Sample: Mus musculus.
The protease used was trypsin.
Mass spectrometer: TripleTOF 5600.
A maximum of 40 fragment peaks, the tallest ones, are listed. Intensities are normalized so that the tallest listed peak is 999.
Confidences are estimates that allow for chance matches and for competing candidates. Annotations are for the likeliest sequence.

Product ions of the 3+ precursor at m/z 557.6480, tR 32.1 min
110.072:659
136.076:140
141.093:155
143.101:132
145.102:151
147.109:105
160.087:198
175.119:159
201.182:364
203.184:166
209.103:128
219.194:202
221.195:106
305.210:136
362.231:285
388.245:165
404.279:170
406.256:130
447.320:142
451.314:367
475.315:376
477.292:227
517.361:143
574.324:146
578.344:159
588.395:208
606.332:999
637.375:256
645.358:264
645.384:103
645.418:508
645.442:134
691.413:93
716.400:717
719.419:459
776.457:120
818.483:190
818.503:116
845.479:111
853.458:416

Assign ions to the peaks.
110.072: imm. H; 175.119: y1; 209.103: internal HA; 305.210: whole tag; 406.256: b1; 477.292: b2; 574.324: y5; 578.344: a3; 606.332: b3; 645.358: y6; 716.400: y7; 719.419: b4; 818.483: b5; 853.458: y8

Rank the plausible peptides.
[+304.2054]-TAEIVHAATANLR (very high, 99%)

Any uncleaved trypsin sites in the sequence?
None present.